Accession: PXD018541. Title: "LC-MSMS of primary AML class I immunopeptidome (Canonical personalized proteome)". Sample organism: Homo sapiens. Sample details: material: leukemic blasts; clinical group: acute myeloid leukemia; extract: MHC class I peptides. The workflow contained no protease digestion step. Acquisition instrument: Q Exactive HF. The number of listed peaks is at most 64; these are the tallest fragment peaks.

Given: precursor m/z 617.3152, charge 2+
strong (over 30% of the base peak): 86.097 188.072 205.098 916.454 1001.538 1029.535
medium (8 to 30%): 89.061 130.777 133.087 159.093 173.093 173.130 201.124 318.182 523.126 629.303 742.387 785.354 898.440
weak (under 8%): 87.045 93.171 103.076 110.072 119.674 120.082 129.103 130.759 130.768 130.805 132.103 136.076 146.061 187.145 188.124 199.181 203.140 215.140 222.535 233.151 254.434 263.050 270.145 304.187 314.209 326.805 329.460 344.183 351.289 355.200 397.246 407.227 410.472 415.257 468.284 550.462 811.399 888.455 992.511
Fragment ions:
y1 205.10
y2 318.18
b2 173.09
b6 629.30
b7 742.39
b9 916.45
b10 1029.54
b9-H2O 898.44
a9 888.46
a10 1001.54
int(LS-CO) 173.13
int(LS) 201.12
Imm-L/I 86.10
Imm-W 159.09
Peptide matches:
#1 ATDRNALSSLW, probability 0.99
Formula: C53H84N16O18
Monoisotopic mass: 1232.6149 Da
Precursor error: +0.7 ppm
Intensity explained: 55%
Cleavages seen: 5 of 10
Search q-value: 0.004
Neutral mass: 1232.616 Da
Stretches of unproven order: A1-T2, D3-A6